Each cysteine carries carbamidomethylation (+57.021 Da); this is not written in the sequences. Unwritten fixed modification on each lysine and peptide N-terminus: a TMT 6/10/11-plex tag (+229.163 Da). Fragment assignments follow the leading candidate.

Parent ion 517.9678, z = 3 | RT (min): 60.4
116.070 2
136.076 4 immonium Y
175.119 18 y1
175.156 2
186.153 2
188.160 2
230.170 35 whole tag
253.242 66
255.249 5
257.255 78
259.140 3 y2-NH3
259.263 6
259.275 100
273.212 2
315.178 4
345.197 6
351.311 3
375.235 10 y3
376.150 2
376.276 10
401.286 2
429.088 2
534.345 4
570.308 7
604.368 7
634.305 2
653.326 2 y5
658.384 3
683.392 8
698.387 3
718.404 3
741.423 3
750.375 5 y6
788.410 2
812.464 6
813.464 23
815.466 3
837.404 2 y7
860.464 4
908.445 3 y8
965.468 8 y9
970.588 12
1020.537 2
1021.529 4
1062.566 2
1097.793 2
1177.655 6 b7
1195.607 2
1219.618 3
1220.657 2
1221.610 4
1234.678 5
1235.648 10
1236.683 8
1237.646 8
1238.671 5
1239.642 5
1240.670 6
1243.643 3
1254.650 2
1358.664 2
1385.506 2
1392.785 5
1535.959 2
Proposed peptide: KGASPYDVTR (90%)
PTMs: only the fixed ones; Chemical formula: C63[13C]8H116N16[15N]2O20; Explained intensity: 17%; From protein: Poly [ADP-ribose] polymerase (MGAL_10B032600, A0A8B6CYA7); Position in protein: 109-118; Protein's organism: Mytilus galloprovincialis; Measured neutral mass: 1550.882 Da; Stretches of unproven order: Y6-D7, V8-T9

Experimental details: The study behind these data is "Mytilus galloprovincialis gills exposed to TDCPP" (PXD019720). Organism: Mytilus galloprovincialis. Protease for the digest: trypsin. Mass spectrometer used: LTQ Orbitrap Elite.